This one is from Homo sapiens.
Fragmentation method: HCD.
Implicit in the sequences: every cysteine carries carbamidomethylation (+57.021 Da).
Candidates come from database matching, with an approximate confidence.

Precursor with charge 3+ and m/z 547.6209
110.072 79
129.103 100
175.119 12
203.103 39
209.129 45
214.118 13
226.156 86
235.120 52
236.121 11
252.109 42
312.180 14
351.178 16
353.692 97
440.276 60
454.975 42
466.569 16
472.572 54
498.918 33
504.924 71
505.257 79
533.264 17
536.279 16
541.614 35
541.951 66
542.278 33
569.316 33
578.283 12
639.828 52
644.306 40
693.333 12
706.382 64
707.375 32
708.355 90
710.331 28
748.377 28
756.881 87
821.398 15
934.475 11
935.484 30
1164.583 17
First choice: KPHNVMIDHEHRK
Reliability: confident
Formula: C70H113N25O19S; Theoretical neutral mass: 1639.8365 Da; Bonds covered: 10 of 12; Observed mass: 1639.841 Da
Fragment annotation:
immonium H: 110.072
y1-H2O: 129.103
b2-NH3: 209.129
int NV: 214.118
b2: 226.156
int PH: 235.120
int HN: 252.109
int HNV: 351.178
y5^2: 353.692
y3: 440.276
y11^3: 472.572
y12^3: 504.924
y12^3+i: 505.257
y8^2: 533.264
precursor-H2O^3: 541.614
precursor-NH3^3: 541.951
y4: 569.316
y10^2: 639.828
y5: 706.382
b6: 707.375
y11^2: 708.355
y12-NH3^2: 748.377
y12^2: 756.881
y6: 821.398
y7: 934.475
b8: 935.484
y9: 1164.583